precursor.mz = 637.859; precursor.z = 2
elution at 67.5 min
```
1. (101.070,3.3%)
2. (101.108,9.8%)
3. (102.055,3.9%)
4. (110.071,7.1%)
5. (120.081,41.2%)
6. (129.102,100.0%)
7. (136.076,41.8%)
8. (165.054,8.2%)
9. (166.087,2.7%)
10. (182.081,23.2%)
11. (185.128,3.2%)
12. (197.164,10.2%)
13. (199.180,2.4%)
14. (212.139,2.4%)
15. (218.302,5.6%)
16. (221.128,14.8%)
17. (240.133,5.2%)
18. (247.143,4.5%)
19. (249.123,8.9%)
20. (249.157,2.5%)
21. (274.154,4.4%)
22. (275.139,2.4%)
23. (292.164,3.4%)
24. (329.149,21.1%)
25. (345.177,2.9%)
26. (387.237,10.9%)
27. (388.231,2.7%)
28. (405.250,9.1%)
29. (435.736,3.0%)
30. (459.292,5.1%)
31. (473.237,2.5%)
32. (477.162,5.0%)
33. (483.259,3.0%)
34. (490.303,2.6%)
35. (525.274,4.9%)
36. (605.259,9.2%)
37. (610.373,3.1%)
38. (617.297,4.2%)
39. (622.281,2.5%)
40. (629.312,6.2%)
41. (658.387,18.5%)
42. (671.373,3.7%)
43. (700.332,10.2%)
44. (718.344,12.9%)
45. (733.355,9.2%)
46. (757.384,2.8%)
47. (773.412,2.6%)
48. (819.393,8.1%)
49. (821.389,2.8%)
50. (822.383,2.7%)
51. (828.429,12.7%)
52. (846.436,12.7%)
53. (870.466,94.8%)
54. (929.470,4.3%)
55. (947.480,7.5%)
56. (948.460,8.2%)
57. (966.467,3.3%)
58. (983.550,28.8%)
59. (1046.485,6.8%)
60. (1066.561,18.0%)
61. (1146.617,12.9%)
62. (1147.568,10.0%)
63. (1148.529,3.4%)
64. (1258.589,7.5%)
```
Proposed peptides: {"KYLPDIQERL": "99%"}
Calculated mass: 1273.7030 Da
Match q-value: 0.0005
From protein: Protein DOP1A (DOP1A, Q5JWR5)
Position in protein: 2195-2204
Protein's organism: Homo sapiens
Observed mass: 1273.703 Da
Identified fragments: immonium Q (101.070), a(1) (101.108), immonium E (102.055), immonium Y (136.076), b(2)-H2O (274.154), b(2)-NH3 (275.139), b(2) (292.164), b(3)-H2O (387.237), b(3) (405.250), y(7)++ (435.736), y(5) (658.387), y(6) (773.412), y(7) (870.466), y(8) (983.550), y(9) (1146.617)

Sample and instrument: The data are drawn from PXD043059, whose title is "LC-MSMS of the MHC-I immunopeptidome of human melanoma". Derived from Homo sapiens. Experimental condition: extract: MHC class I immunoprecipitated peptides. The analysis was done without digesting the sample with a protease. The data come from orbitrap.